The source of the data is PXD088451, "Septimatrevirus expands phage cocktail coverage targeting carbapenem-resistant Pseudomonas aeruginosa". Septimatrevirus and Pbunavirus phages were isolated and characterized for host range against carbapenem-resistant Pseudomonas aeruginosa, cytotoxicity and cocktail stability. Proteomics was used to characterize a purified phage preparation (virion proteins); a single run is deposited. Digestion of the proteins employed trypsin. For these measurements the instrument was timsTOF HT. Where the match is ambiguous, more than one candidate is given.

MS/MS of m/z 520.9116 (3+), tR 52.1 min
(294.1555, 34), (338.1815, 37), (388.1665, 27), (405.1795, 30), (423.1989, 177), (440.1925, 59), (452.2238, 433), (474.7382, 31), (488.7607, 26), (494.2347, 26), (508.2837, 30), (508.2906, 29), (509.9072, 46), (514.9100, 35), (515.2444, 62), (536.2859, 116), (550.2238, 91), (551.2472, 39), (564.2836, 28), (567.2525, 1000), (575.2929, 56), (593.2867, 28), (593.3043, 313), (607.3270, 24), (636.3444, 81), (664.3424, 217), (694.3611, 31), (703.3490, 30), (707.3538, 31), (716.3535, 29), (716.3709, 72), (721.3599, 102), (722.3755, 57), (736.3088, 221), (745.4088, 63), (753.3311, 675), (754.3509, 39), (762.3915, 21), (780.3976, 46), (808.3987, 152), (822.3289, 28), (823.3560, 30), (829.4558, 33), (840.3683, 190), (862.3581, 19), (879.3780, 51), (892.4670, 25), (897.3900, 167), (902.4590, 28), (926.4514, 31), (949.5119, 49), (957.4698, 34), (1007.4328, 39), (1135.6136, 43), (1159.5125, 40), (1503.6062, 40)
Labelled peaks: 338.1815 [y2]; 452.2238 [y3]; 567.2525 [y4]; 753.3311 [y5]; 840.3683 [y6]; 897.3900 [y7]; 294.1555 [b3]; 423.1989 [b4]; 536.2859 [b5]; 593.3043 [b6]; 664.3424 [b7]; 721.3599 [b8]; 808.3987 [b9]; 550.2238 [y4-NH3]; 736.3088 [y5-NH3]; 879.3780 [y7-H2O]; 440.1925 [y7-H2O++]; 1007.4328 [y9-H2O]; 575.2929 [b6-H2O]; 703.3490 [b8-H2O]; 508.2906 [a5]; 636.3444 [a7]; 780.3976 [a9]; 514.9100 [prec-H2O+++]; 515.2444 [prec-NH3+++]
Sequences that fit:
#1 GHVELGAGSWDNYR (very high)
Formula: C68H97N21O22
Theoretical neutral mass: 1559.7117 Da
Precursor error: +0.8 ppm
Matched intensity: 80%
Backbone bonds with an ion: 10 of 13
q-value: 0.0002